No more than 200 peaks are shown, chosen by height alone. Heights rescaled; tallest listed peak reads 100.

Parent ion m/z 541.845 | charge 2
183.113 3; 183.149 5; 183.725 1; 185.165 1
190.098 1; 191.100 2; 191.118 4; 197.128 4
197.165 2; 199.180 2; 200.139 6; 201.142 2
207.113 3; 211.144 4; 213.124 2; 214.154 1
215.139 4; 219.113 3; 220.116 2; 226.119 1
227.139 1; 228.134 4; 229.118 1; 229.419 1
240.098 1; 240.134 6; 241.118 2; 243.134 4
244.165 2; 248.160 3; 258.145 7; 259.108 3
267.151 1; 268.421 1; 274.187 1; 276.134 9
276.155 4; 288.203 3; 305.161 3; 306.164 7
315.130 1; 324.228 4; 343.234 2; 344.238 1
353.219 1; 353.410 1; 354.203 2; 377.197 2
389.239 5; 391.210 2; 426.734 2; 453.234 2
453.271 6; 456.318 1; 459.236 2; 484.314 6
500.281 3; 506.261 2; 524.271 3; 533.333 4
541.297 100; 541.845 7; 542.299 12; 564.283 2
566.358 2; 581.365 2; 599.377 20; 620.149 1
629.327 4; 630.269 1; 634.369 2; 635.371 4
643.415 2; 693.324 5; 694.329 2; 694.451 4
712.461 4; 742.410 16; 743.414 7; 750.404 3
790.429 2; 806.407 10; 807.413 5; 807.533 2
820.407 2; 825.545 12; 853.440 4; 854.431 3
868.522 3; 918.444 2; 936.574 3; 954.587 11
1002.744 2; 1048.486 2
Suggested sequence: KELLPILEK
Chance of being right: 99%
Mods: none
Intensity explained: 27%
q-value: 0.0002
Precursor neutral mass: 1081.675 Da
Residues whose order the peaks leave open: none
Ions assigned: 240.134 b2-H2O; 241.118 b2-NH3; 258.145 b2; 276.155 y2; 324.228 internal LLP; 343.234 a3; 353.219 b3-H2O; 354.203 b3-NH3; 389.239 y3; 453.271 internal ELLP; 456.318 a4; 484.314 b4; 533.333 parent-NH3++; 541.845 parent++; 581.365 b5; 599.377 y5; 694.451 b6; 712.461 y6; 807.533 b7; 825.545 y7; 936.574 b8; 954.587 y8

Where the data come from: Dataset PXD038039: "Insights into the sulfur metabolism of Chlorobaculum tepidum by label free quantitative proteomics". Organism(s): Chlorobaculum tepidum TLS. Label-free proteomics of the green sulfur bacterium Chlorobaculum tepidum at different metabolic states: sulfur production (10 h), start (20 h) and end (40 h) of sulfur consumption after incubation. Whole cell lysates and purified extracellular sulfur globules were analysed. Recorded for this sample: material: whole cell lysate; time: 40 hours post incubation. Proteolysis was carried out with trypsin. Peptides were fragmented with HCD.